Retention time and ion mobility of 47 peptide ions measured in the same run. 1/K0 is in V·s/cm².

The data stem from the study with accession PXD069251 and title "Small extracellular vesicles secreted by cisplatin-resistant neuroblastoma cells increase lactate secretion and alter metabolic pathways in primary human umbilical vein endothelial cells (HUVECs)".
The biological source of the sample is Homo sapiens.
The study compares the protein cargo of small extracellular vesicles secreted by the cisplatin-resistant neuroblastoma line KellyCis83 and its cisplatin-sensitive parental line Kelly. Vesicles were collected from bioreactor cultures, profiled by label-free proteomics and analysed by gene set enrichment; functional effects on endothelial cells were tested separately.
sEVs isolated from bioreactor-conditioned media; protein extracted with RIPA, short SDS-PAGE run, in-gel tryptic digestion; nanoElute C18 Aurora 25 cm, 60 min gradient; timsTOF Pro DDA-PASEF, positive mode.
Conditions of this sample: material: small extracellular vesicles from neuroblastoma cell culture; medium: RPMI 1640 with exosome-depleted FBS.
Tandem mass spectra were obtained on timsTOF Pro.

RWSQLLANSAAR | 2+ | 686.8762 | 21.5 min | 1.005
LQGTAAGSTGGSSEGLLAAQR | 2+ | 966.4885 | 22.7 min | 1.122
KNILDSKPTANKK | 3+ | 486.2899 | 7.8 min | 0.765
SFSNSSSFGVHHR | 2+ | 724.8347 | 10.9 min | 1.021
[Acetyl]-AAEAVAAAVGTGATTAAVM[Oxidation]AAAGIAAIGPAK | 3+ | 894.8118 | 56.2 min | 1.197
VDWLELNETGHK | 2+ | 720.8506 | 30.3 min | 1.014
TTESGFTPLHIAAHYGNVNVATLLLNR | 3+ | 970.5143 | 47.6 min | 1.061
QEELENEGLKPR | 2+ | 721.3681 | 14.4 min | 1.018
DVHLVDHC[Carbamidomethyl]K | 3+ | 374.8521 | 9.9 min | 0.694
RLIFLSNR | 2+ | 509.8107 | 23.6 min | 0.858
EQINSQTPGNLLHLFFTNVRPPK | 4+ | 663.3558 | 50.0 min | 0.911
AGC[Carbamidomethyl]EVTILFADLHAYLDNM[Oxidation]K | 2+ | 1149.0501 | 55.0 min | 1.382
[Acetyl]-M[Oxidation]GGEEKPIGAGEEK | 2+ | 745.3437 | 12.4 min | 1.012
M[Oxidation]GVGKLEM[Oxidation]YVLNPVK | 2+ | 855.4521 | 32.5 min | 1.115
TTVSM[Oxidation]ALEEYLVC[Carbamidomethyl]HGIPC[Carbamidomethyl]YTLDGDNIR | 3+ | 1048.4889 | 52.4 min | 1.048
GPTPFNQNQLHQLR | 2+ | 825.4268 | 22.9 min | 1.043
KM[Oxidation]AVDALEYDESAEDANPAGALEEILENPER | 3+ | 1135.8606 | 51.6 min | 1.068
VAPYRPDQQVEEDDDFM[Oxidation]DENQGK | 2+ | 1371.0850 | 23.4 min | 1.246
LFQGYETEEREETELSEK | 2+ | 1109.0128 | 26.6 min | 1.231
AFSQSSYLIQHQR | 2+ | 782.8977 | 19.5 min | 1.087
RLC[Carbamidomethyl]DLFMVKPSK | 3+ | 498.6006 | 28.4 min | 0.797
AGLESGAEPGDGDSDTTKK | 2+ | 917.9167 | 10.9 min | 1.125
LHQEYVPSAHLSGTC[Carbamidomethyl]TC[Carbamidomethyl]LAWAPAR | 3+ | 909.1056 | 31.2 min | 1.001
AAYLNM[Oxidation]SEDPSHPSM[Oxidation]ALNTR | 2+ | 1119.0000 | 20.2 min | 1.203
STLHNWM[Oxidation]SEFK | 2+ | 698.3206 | 22.6 min | 1.001
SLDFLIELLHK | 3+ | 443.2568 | 53.0 min | 0.772
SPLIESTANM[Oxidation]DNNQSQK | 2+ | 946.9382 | 15.7 min | 1.113
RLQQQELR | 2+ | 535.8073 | 9.4 min | 0.877
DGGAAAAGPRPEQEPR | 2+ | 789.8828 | 10.4 min | 1.046
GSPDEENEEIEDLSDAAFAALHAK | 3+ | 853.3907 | 50.1 min | 1.068
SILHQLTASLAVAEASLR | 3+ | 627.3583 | 51.9 min | 0.944
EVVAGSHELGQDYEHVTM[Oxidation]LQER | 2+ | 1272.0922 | 26.6 min | 1.263
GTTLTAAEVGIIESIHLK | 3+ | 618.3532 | 47.0 min | 0.927
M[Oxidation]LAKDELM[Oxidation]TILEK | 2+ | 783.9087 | 31.6 min | 1.066
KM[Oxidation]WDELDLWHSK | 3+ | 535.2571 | 31.4 min | 0.813
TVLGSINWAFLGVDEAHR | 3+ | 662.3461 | 49.2 min | 0.932
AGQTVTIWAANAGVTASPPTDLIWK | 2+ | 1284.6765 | 51.1 min | 1.343
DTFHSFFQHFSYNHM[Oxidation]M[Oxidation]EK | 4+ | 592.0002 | 32.6 min | 0.831
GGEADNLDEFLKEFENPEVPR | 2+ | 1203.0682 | 51.2 min | 1.264
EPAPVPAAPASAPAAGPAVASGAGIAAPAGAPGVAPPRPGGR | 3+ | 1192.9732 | 34.4 min | 1.361
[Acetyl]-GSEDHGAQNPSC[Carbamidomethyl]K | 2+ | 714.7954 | 9.0 min | 0.977
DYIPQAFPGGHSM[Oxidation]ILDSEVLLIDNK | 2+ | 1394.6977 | 48.2 min | 1.375
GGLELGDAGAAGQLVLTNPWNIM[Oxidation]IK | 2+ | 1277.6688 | 55.1 min | 1.315
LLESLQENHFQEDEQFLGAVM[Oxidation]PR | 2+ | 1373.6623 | 42.0 min | 1.330
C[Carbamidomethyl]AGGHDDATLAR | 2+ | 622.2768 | 9.2 min | 0.926
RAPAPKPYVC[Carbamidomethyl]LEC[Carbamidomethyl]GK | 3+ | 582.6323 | 16.0 min | 0.801
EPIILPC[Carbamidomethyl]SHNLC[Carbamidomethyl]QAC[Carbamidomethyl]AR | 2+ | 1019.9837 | 27.2 min | 1.195